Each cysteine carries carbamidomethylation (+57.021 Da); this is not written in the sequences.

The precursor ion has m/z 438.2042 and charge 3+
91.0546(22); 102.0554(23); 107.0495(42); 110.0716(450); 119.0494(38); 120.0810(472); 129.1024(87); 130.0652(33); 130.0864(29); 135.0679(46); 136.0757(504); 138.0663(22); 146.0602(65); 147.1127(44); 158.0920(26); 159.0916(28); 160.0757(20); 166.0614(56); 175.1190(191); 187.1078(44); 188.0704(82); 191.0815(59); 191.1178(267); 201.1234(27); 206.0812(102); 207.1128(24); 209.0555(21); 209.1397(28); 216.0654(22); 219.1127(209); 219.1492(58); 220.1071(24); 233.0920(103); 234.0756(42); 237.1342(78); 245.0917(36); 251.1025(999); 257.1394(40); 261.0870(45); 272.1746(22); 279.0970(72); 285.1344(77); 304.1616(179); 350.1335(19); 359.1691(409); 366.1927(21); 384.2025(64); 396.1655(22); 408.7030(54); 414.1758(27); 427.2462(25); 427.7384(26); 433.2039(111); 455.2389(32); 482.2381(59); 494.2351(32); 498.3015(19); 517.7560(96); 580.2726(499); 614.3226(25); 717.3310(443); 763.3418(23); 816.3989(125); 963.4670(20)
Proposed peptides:
1) DYAFVHFEER (0.99)
Error: +1.8 ppm
Matched intensity: 80%
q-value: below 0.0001
Species: Dicentrarchus labrax
Order not fixed by the main ion series: D1-Y2
Labelled peaks:
91.0546(22) "?"; 102.0554(23) "imm(E)"; 107.0495(42) "?"; 110.0716(450) "imm(H)"; 119.0494(38) "?"; 120.0810(472) "imm(F)"; 129.1024(87) "?"; 130.0652(33) "?"; 130.0864(29) "?"; 135.0679(46) "?"; 136.0757(504) "imm(Y)"; 138.0663(22) "?"; 146.0602(65) "?"; 147.1127(44) "?"; 158.0920(26) "y1-NH3"; 159.0916(28) "?"; 160.0757(20) "?"; 166.0614(56) "?"; 175.1190(191) "y1"; 187.1078(44) "?"; 188.0704(82) "?"; 191.0815(59) "?"; 191.1178(267) "int AF-CO"; 201.1234(27) "?"; 206.0812(102) "?"; 207.1128(24) "?"; 209.0555(21) "?"; 209.1397(28) "int VH-CO"; 216.0654(22) "?"; 219.1127(209) "int AF"; 219.1492(58) "?"; 220.1071(24) "?"; 233.0920(103) "?"; 234.0756(42) "?"; 237.1342(78) "int VH"; 245.0917(36) "?"; 251.1025(999) "a2"; 257.1394(40) "int HF-CO"; 261.0870(45) "b2-H2O"; 272.1746(22) "?"; 279.0970(72) "b2"; 285.1344(77) "int HF"; 304.1616(179) "y2"; 350.1335(19) "b3"; 359.1691(409) "y5++"; 366.1927(21) "?"; 384.2025(64) "int FVH"; 396.1655(22) "int HFE-H2O"; 408.7030(54) "y6++"; 414.1758(27) "int HFE"; 427.2462(25) "?"; 427.7384(26) "?"; 433.2039(111) "y3"; 455.2389(32) "int AFVH"; 482.2381(59) "y7++"; 494.2351(32) "?"; 498.3015(19) "?"; 517.7560(96) "y8++"; 580.2726(499) "y4"; 614.3226(25) "?"; 717.3310(443) "y5"; 763.3418(23) "?"; 816.3989(125) "y6"; 963.4670(20) "y7"

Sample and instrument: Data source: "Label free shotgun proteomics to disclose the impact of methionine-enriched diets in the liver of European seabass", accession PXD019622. The sample under study is from Dicentrarchus labrax. The sample: material: liver; time: 85 days of feeding. The peptides result from digestion with trypsin. Spectra from Q Exactive.